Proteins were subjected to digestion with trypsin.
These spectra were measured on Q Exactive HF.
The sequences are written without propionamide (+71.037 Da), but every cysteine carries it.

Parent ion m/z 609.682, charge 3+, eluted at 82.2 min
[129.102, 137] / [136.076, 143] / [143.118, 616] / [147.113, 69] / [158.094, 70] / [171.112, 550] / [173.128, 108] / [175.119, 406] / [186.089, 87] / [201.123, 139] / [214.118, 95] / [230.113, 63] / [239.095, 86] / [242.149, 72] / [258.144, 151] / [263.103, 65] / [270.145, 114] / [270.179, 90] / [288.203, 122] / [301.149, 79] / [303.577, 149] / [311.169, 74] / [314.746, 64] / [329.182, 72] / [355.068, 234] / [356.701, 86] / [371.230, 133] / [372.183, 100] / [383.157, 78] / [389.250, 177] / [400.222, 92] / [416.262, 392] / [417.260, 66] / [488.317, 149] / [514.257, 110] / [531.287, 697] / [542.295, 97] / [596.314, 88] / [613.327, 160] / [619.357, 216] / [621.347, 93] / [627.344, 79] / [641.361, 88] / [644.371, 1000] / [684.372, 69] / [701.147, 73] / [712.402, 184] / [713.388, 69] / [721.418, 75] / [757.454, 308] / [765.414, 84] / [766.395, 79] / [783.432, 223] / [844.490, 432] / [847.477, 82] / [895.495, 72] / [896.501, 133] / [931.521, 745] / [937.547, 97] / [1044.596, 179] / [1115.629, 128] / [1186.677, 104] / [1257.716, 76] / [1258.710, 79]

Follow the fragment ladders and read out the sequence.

A neutral mass of 1826.024 Da follows from the precursor at m/z 609.682 with charge 3+.

Stepping through the y ions from the C-terminus, beginning from water plus a proton (19.018):
y1 175.119: +156.101 = R
y2 288.203: +113.084 = L/I
y3 416.262: +128.059 = Q
y4 531.287: +115.025 = D
y5 644.371: +113.084 = L/I
y6 757.454: +113.083 = L/I
y7 844.490: +87.036 = S
y8 931.521: +87.031 = S
y9 1044.596: +113.075 = L/I
y10 1115.629: +71.033 = A
y11 1186.677: +71.048 = A
y12 1257.716: +71.039 = A
Subtracting the last y ion from MH+: 569.32 = an unresolved gap

b series, N-terminal end first, starting from the mass of a proton (1.007):
b2 171.112: +170.105 = maybe A + V, or G + L/I; order not shown
b3 270.179: +99.067 = V
b4 371.230: +101.051 = T
b? 641.361: +270.131 = maybe N + R; order not shown
b? 712.402: +71.041 = A
b? 783.432: +71.030 = A

From b 371.230, y 1257.716 and the neutral mass: 199.09 = maybe A + Q; order not shown

From these steps alone: [170.105]VT[199.09]AAALSSLLDQLR. Leu and Ile weigh the same, so both are written L.

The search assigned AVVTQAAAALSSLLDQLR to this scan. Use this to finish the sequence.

170.105 = AV (calculated 170.106)
199.09 = QA (calculated 199.096)
Total: 1826.026 Da calculated, 1826.024 Da from the precursor.

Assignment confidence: firm
Peak assignments:
a2: 143.118
y1-17: 158.094
b2: 171.112
int VT-28: 173.128
y1: 175.119
int VT: 201.123
int AAA: 214.118
int TQ: 230.113
int QL: 242.149
b3: 270.179
y2: 288.203
int TQA: 301.149
int VTQ-18: 311.169
int VTQ: 329.182
b4: 371.230
y3: 416.262
y4-17: 514.257
y4: 531.287
y5-17: 627.344
b7: 641.361
y5: 644.371
b8: 712.402
y6: 757.454
b9: 783.432
y7: 844.490
y8: 931.521
y9: 1044.596
y10: 1115.629
y11: 1186.677
y12: 1257.716
y12+i: 1258.710